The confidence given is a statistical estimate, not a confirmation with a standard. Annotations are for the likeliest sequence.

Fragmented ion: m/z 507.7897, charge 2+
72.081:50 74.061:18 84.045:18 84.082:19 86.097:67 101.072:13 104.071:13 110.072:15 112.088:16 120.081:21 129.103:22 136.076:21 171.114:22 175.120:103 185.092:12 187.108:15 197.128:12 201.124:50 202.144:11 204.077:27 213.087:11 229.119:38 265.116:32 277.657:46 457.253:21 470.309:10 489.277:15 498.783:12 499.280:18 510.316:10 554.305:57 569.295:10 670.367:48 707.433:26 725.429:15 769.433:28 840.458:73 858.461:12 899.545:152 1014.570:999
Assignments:
72.08	imm V
86.10	imm L/I
112.09	imm R-NH3
175.12	y1
201.12	a2
229.12	b2
498.78	parent-H2O++
499.28	parent-NH3++
670.37	y6-NH3
725.43	b7
769.43	y7-NH3
840.46	b8
899.55	y8
1014.57	parent
Proposed peptide: DLVGRIADR
Est. probability: 0.95
Formula: C42H75N15O14
Calculated monoisotopic mass: 1013.5618 Da
Mass error: +3.0 ppm
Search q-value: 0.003
Protein: Splicing factor 3B subunit 1 (SF3B1, O75533)
Location: 1037-1045
Organism: Homo sapiens
Precursor neutral mass: 1013.565 Da
Order not shown by the fragments: V3-A7

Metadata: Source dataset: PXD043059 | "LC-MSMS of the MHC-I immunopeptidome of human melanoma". This one is from Homo sapiens. Experimental condition: extract: MHC class I immunoprecipitated peptides. Digestion protocol: none (no protease). Spectra from orbitrap.